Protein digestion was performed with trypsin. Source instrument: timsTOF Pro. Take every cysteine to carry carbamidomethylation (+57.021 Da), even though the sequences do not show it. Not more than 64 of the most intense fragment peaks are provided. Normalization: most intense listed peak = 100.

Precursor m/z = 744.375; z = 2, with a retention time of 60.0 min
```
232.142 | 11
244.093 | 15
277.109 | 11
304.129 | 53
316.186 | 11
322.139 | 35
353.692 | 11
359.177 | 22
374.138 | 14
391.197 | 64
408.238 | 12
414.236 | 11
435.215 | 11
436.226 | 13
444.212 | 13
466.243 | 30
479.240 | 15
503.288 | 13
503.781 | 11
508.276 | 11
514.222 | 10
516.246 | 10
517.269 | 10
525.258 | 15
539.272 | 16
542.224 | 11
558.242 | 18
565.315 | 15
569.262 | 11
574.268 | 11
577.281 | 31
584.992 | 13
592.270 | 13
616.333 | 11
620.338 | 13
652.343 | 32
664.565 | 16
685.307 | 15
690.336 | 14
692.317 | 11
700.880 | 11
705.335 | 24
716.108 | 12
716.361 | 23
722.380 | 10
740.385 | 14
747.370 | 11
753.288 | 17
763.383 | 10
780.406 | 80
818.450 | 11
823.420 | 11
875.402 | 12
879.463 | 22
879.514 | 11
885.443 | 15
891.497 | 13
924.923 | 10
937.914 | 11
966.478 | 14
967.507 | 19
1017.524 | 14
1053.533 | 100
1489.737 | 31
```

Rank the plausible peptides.
SSFISSVQSVFSGR
Probability correct: 99%

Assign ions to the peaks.
* 232.142 = y2
* 304.129 = b3-H2O
* 322.139 = b3
* 391.197 = int VFSG
* 414.236 = int VQSV
* 435.215 = b4
* 466.243 = y4
* 565.315 = y5
* 652.343 = y6
* 690.336 = b7-H2O
* 763.383 = y7-NH3
* 780.406 = y7
* 879.463 = y8
* 1053.533 = y10

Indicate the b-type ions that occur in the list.
b3 and b4.